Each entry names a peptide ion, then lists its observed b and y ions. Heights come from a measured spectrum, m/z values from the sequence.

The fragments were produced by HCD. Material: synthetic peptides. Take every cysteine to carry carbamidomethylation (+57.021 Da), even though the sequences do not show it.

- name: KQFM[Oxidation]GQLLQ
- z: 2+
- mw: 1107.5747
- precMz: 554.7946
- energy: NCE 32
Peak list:
mz:147.08 ab:1000 = y(1)
mz:260.16 ab:330 = y(2)
mz:276.14 ab:30 = b(4)²⁺
mz:368.68 ab:60 = b(6)²⁺
mz:404.23 ab:50 = b(3)
mz:425.22 ab:40 = b(7)²⁺
mz:551.26 ab:50 = b(4)
mz:736.34 ab:340 = b(6)
mz:849.43 ab:560 = b(7)
mz:962.51 ab:220 = b(8)

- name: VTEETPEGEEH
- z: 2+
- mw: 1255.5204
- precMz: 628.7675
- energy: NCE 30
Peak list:
mz:156.08 ab:80 = y(1)
mz:201.12 ab:290 = b(2)
mz:285.12 ab:50 = y(2)
mz:330.17 ab:50 = b(3)
mz:349.14 ab:170 = y(6)²⁺
mz:399.67 ab:60 = y(7)²⁺
mz:459.21 ab:90 = b(4)
mz:464.19 ab:30 = y(8)²⁺
mz:471.18 ab:150 = y(4)
mz:600.23 ab:60 = y(5)
mz:697.28 ab:1000 = y(6)
mz:798.33 ab:340 = y(7)
mz:927.37 ab:190 = y(8)
mz:1056.41 ab:300 = y(9)
mz:1157.46 ab:100 = y(10)

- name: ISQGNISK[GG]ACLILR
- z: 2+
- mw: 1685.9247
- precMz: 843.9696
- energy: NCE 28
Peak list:
mz:175.12 ab:140 = y(1)
mz:201.12 ab:30 = b(2)
mz:288.20 ab:170 = y(2)
mz:329.18 ab:20 = b(3)
mz:386.20 ab:40 = b(4)
mz:401.29 ab:130 = y(3)
mz:500.25 ab:160 = b(5)
mz:514.37 ab:100 = y(4)
mz:537.81 ab:30 = y(8)²⁺
mz:587.29 ab:10 = b(10)²⁺
mz:594.35 ab:20 = y(9)²⁺
mz:613.33 ab:110 = b(6)
mz:651.37 ab:30 = y(10)²⁺
mz:674.40 ab:230 = y(5)
mz:679.88 ab:130 = y(11)²⁺
mz:700.36 ab:20 = b(7)
mz:743.91 ab:150 = y(12)²⁺
mz:745.44 ab:470 = y(6)
mz:787.43 ab:450 = y(13)²⁺
mz:942.50 ab:50 = b(8)
mz:987.58 ab:280 = y(7)
mz:1013.54 ab:30 = b(9)
mz:1074.61 ab:1000 = y(8)
mz:1173.57 ab:10 = b(10)
mz:1187.69 ab:240 = y(9)
mz:1286.65 ab:30 = b(11)
mz:1301.74 ab:140 = y(10)
mz:1358.76 ab:320 = y(11)
mz:1399.74 ab:40 = b(12)
mz:1486.82 ab:30 = y(12)
mz:1512.82 ab:20 = b(13)
mz:1573.85 ab:20 = y(13)

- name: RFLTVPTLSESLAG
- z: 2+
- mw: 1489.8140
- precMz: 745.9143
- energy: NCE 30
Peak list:
mz:147.08 ab:84 = y(2)
mz:260.16 ab:48 = y(3)
mz:408.24 ab:48 = b(7)²⁺
mz:464.78 ab:120 = b(8)²⁺
mz:508.30 ab:145 = b(9)²⁺
mz:518.31 ab:72 = b(4)
mz:572.82 ab:24 = b(10)²⁺
mz:616.34 ab:108 = b(11)²⁺
mz:617.38 ab:1000 = b(5)
mz:708.40 ab:24 = b(13)²⁺
mz:815.48 ab:169 = b(7)
mz:874.45 ab:72 = y(9)
mz:928.56 ab:398 = b(8)
mz:1015.59 ab:120 = b(9)
mz:1144.64 ab:108 = b(10)
mz:1231.67 ab:217 = b(11)
mz:1344.75 ab:36 = b(12)

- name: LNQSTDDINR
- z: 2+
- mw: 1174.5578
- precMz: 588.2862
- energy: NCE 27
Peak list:
mz:175.12 ab:70 = y(1)
mz:228.13 ab:460 = b(2)
mz:289.16 ab:180 = y(2)
mz:356.19 ab:200 = b(3)
mz:367.18 ab:20 = y(6)²⁺
mz:402.25 ab:150 = y(3)
mz:443.22 ab:60 = b(4)
mz:474.72 ab:210 = y(8)²⁺
mz:517.27 ab:180 = y(4)
mz:531.74 ab:180 = y(9)²⁺
mz:632.30 ab:320 = y(5)
mz:733.35 ab:540 = y(6)
mz:820.38 ab:1000 = y(7)
mz:948.44 ab:530 = y(8)
mz:1062.48 ab:90 = y(9)

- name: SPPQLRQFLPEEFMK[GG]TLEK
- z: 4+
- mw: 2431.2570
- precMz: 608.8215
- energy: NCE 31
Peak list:
mz:147.11 ab:370 = y(1)
mz:185.09 ab:770 = b(2)
mz:276.16 ab:200 = y(2)
mz:366.72 ab:60 = y(5)²⁺
mz:389.24 ab:170 = y(3)
mz:404.23 ab:50 = b(7)²⁺
mz:432.24 ab:200 = y(6)²⁺
mz:477.76 ab:220 = b(8)²⁺
mz:490.29 ab:480 = y(4)
mz:505.77 ab:330 = y(7)²⁺
mz:534.30 ab:430 = b(9)²⁺
mz:570.29 ab:50 = y(8)²⁺
mz:582.83 ab:90 = b(10)²⁺
mz:647.35 ab:160 = b(11)²⁺
mz:683.34 ab:900 = y(10)²⁺
mz:711.87 ab:330 = b(12)²⁺
mz:732.43 ab:870 = y(5)
mz:739.88 ab:50 = y(11)²⁺
mz:750.06 ab:1000 = y(17)³⁺
mz:782.42 ab:120 = y(18)³⁺
mz:785.41 ab:120 = b(13)²⁺
mz:863.47 ab:630 = y(6)
mz:954.52 ab:110 = b(8)
mz:1010.53 ab:350 = y(7)
mz:1012.04 ab:90 = y(15)²⁺
mz:1067.60 ab:390 = b(9)
mz:1139.58 ab:230 = y(8)
mz:1268.62 ab:60 = y(9)
mz:1365.67 ab:320 = y(10)

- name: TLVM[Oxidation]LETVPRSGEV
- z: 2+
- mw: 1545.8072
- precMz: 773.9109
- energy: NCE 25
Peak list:
mz:215.14 ab:280 = b(2)
mz:314.21 ab:160 = b(3)
mz:391.18 ab:20 = y(4)
mz:461.24 ab:200 = b(4)
mz:547.28 ab:40 = y(5)
mz:574.33 ab:120 = b(5)
mz:617.31 ab:140 = y(11)²⁺
mz:644.34 ab:1000 = y(6)
mz:666.85 ab:290 = y(12)²⁺
mz:703.37 ab:130 = b(6)
mz:715.37 ab:70 = b(13)²⁺
mz:743.40 ab:210 = y(7)
mz:804.42 ab:30 = b(7)
mz:844.45 ab:430 = y(8)
mz:903.49 ab:80 = b(8)
mz:973.49 ab:410 = y(9)
mz:1086.58 ab:360 = y(10)
mz:1233.61 ab:220 = y(11)
mz:1332.68 ab:60 = y(12)

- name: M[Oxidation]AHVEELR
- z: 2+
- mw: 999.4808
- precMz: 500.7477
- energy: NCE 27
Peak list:
mz:175.12 ab:70 = y(1)
mz:219.08 ab:70 = b(2)
mz:288.20 ab:350 = y(2)
mz:356.14 ab:140 = b(3)
mz:391.71 ab:1000 = y(6)²⁺
mz:417.25 ab:60 = y(3)
mz:427.23 ab:110 = y(7)²⁺
mz:546.29 ab:260 = y(4)
mz:584.25 ab:40 = b(5)
mz:645.36 ab:360 = y(5)
mz:713.29 ab:160 = b(6)
mz:782.42 ab:230 = y(6)
mz:826.38 ab:30 = b(7)
mz:853.45 ab:50 = y(7)

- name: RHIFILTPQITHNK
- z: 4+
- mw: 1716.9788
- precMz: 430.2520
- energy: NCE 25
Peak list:
mz:131.08 ab:160 = y(2)²⁺
mz:147.11 ab:180 = y(1)
mz:147.59 ab:20 = b(2)²⁺
mz:204.13 ab:100 = b(3)²⁺
mz:250.13 ab:90 = y(4)²⁺
mz:261.16 ab:340 = y(2)
mz:277.66 ab:390 = b(4)²⁺
mz:294.17 ab:530 = b(2)
mz:306.68 ab:40 = y(5)²⁺
mz:334.21 ab:280 = b(5)²⁺
mz:390.75 ab:380 = b(6)²⁺
mz:398.21 ab:250 = y(3)
mz:407.25 ab:630 = b(3)
mz:419.23 ab:1000 = y(7)²⁺
mz:441.27 ab:580 = b(7)²⁺
mz:469.76 ab:370 = y(8)²⁺
mz:489.80 ab:80 = b(8)²⁺
mz:499.26 ab:700 = y(4)
mz:526.30 ab:220 = y(9)²⁺
mz:553.83 ab:130 = b(9)²⁺
mz:554.32 ab:720 = b(4)
mz:582.84 ab:220 = y(10)²⁺
mz:612.35 ab:590 = y(5)
mz:656.37 ab:100 = y(11)²⁺
mz:667.40 ab:490 = b(5)
mz:740.40 ab:120 = y(6)
mz:780.49 ab:220 = b(6)
mz:837.46 ab:390 = y(7)
mz:881.54 ab:250 = b(7)
mz:938.51 ab:120 = y(8)
mz:1051.59 ab:30 = y(9)

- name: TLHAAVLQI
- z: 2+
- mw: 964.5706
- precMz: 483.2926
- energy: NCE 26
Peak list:
mz:132.10 ab:360 = y(1)
mz:260.16 ab:140 = y(2)
mz:352.20 ab:110 = b(3)
mz:353.72 ab:170 = b(7)²⁺
mz:417.75 ab:70 = b(8)²⁺
mz:423.24 ab:120 = b(4)
mz:494.27 ab:240 = b(5)
mz:593.34 ab:1000 = b(6)
mz:706.42 ab:640 = b(7)
mz:834.48 ab:330 = b(8)

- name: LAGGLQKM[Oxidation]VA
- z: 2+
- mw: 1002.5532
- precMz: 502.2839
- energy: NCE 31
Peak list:
mz:185.13 ab:1000 = b(2)
mz:189.12 ab:220 = y(2)
mz:242.15 ab:230 = b(3)
mz:299.17 ab:230 = b(4)
mz:334.71 ab:70 = b(7)²⁺
mz:336.16 ab:100 = y(3)
mz:408.23 ab:150 = b(8)²⁺
mz:412.26 ab:120 = b(5)
mz:464.25 ab:430 = y(4)
mz:540.31 ab:180 = b(6)
mz:592.31 ab:190 = y(5)
mz:668.41 ab:560 = b(7)
mz:705.40 ab:70 = y(6)
mz:762.42 ab:80 = y(7)
mz:815.44 ab:420 = b(8)
mz:819.44 ab:710 = y(8)
mz:890.48 ab:430 = y(9)

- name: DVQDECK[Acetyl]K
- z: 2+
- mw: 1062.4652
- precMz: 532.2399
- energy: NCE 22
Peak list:
mz:147.11 ab:110 = y(1)
mz:215.10 ab:450 = b(2)
mz:317.22 ab:70 = y(2)
mz:343.16 ab:200 = b(3)
mz:425.19 ab:1000 = y(6)²⁺
mz:458.19 ab:40 = b(4)
mz:474.73 ab:70 = y(7)²⁺
mz:477.25 ab:140 = y(3)
mz:587.23 ab:50 = b(5)
mz:606.29 ab:110 = y(4)
mz:721.32 ab:630 = y(5)
mz:747.26 ab:10 = b(6)
mz:849.38 ab:620 = y(6)
mz:917.37 ab:50 = b(7)